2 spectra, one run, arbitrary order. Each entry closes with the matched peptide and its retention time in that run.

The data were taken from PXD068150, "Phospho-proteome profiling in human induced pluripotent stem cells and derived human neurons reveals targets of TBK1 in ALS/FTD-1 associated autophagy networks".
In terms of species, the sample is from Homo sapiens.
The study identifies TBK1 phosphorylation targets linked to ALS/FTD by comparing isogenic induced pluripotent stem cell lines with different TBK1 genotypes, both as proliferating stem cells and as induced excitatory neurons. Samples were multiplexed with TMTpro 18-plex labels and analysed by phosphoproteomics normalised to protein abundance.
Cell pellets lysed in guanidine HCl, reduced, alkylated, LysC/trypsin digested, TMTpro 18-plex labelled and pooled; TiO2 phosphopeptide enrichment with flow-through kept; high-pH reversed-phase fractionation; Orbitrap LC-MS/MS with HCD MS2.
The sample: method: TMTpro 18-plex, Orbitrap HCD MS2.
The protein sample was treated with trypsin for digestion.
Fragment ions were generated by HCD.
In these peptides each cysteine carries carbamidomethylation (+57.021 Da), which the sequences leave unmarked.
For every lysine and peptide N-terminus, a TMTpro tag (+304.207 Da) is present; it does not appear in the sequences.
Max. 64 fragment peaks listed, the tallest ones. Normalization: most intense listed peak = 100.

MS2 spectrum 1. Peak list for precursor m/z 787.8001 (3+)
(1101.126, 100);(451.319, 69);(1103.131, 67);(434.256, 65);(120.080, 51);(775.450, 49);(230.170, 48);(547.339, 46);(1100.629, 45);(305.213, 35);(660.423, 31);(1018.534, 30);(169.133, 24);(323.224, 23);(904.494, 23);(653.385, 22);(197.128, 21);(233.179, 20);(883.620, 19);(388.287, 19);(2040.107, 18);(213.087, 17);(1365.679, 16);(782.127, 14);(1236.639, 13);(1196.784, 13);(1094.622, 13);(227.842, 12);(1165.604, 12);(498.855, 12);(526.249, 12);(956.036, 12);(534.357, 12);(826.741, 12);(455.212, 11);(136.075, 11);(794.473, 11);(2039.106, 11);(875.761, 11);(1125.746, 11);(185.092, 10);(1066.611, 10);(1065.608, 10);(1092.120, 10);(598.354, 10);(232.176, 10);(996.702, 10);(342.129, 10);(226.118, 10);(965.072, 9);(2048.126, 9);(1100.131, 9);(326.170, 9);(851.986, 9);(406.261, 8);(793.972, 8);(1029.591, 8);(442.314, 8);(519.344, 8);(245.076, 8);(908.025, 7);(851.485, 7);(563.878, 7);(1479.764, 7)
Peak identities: 451.319 [y1], 883.620 [y2], 442.314 [y2^2], 996.702 [y3], 498.855 [y3^2], 1125.746 [y4], 1196.784 [y5], 793.972 [y8^2], 851.485 [y9^2], 908.025 [y10^2], 434.256 [b1], 547.339 [b2], 660.423 [b3], 775.450 [b4], 904.494 [b5], 1018.534 [b6], 1165.604 [b7], 1236.639 [b8], 1365.679 [b9], 956.036 [b11^2], 406.261 [a1], 519.344 [a2], 782.127 [precursor-17^3], 245.076 [internal-DE], 120.080 [immonium F], 305.213 [intact tag], 794.473 [y8^2+i], 851.986 [y9^2+i]
Leading candidate: EIIDENFAELKK [0.99]
Recorded at 161.2 min

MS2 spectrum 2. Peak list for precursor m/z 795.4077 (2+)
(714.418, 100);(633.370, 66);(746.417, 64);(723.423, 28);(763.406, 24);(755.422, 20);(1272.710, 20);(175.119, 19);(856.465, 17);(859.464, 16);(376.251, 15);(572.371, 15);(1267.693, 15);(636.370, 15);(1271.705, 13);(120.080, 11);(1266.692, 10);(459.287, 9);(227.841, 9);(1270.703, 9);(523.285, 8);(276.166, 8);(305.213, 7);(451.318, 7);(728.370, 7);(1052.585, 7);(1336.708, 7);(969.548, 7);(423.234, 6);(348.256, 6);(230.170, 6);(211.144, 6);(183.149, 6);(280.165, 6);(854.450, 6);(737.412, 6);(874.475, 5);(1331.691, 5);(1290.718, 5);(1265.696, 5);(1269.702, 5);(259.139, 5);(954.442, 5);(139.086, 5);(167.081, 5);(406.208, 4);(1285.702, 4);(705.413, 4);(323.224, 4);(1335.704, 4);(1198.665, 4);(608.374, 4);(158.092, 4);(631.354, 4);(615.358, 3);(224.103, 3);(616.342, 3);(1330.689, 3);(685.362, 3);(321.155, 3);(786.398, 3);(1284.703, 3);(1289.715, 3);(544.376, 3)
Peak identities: 175.119 [y1], 276.166 [y2], 423.234 [y3], 633.370 [y5], 954.442 [y8], 376.251 [b1], 523.285 [b2], 636.370 [b3], 158.092 [y1-17], 259.139 [y2-17], 406.208 [y3-17], 615.358 [y5-18], 616.342 [y5-17], 856.465 [y8-98], 969.548 [y9-98], 459.287 [b2-64], 572.371 [b3-64], 859.464 [b6-98], 348.256 [a1], 608.374 [a3], 746.417 [precursor-98^2], 763.406 [precursor-64^2], 786.398 [precursor-18^2], 183.149 [internal-LP-28], 211.144 [internal-LP], 120.080 [immonium F], 305.213 [intact tag]
Leading candidate: AM(ox)LPGS(ph)PLFTR [0.99]
Recorded at 172.4 min